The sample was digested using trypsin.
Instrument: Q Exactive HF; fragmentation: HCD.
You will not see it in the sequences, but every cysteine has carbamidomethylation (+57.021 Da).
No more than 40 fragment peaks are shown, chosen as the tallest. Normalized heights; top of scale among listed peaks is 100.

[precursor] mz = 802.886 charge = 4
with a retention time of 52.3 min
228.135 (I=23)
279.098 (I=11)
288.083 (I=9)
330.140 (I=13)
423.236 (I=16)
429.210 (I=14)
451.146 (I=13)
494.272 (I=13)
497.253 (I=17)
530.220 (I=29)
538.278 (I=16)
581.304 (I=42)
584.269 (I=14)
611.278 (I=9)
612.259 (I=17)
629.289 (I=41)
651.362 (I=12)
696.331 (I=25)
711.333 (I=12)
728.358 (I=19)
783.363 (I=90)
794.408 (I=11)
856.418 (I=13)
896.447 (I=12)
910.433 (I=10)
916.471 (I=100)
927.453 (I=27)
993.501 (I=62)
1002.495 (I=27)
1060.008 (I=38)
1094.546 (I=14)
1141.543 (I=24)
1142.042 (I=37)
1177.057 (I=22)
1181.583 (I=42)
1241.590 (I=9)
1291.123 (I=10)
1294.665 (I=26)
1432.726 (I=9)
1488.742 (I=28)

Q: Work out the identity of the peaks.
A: 423.236 y3 +FTR; 494.272 y4 +A; 581.304 y5 +S; 696.331 y6 +D; 783.363 y7 +S; 896.447 y8 +I; 993.501 y9 +P; 497.253 y9++; 1094.546 y10 +T; 1181.583 y11 +S; 1294.665 y12 +L; 1488.742 y14 +GH; 794.408 y15++ +V; 916.471 y17++ +PF; 1002.495 y19++ +GD; 1060.008 y20++ +N(deam); 1141.543 y21++ +Y; 1177.057 y22++ +A; 530.220 b5; 629.289 b6 +V; 728.358 b7 +V; 856.418 b8 +Q; 927.453 b9 +A; 611.278 b6-H2O; 612.259 b6-NH3; 711.333 b7-NH3; 910.433 b9-NH3; 228.135 int QV; 279.098 int YN(deam); 288.083 int N(deam)GD; 330.140 int SNQ; 429.210 int SNQV; 451.146 int YN(deam)GD; 538.278 int PFVGH; 651.362 int PFVGHL; 1142.042 y21++ isotope

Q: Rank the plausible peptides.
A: AESNQVVQAYN(deam)GDPFVGHLSTPISDSAFTR, probability 99%

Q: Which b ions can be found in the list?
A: b5, b6, b7, b8 and b9.

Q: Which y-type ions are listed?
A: y3, y4, y5, y6, y7, y8, y9, y10, y11, y12, y14, y15, y17, y19, y20, y21 and y22.

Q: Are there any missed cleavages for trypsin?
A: None were missed.

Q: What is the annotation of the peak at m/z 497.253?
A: What appears at m/z 497.253 is y9++, namely the last 9 residues (PISDSAFTR), charge 2+.